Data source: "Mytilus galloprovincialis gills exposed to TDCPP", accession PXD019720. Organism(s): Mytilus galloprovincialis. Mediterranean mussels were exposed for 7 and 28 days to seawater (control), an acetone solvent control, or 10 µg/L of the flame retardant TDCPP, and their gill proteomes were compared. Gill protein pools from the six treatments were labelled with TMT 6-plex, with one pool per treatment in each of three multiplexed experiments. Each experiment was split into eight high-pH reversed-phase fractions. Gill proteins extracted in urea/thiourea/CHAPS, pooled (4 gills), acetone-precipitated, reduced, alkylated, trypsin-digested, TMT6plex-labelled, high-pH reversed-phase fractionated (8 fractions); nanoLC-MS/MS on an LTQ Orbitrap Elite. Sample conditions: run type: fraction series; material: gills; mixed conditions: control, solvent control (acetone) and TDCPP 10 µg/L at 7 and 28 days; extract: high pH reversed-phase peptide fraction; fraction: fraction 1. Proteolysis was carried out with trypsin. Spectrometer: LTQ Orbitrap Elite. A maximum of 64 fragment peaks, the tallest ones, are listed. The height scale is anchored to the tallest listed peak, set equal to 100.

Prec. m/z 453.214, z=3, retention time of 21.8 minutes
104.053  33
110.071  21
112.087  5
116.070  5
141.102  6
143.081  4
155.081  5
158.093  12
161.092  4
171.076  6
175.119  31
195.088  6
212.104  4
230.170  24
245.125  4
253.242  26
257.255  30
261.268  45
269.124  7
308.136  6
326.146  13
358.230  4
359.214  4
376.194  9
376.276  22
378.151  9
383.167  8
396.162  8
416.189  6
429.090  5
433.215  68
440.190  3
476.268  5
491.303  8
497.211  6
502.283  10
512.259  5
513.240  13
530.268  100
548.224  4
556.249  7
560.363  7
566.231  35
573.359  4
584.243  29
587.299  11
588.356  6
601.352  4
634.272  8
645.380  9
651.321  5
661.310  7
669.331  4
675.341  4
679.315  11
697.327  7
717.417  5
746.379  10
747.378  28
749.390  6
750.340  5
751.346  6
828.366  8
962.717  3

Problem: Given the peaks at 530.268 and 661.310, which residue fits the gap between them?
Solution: The residue mass of methionine (M) is 131.040, which matches the gap of 131.042.

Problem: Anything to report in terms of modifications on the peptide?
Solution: None to report.

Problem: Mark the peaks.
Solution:
ion	m/z
y6	530.27
y5	433.22
b7-18	566.23
imm(M)	104.05
y1	175.12
b7	584.24
imm(H)	110.07
b3	326.15
y6-17	513.24
y1-17	158.09
b8-18	679.32
y4	376.19
b9	828.37
b4	383.17
a7	556.25
y7	661.31
b8	697.33
int(PGGG)	269.12
b6	497.21
b2-18	171.08
int(HG)	195.09
y5-17	416.19
b3-18	308.14
imm(R-17)	112.09
y6-18	512.26
int(PG)	155.08
int(PGG)	212.10
y2-17	245.13
a2	161.09
a8	669.33
b5	440.19

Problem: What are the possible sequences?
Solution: TSHGGGSIMPGGGSR, probability 0.99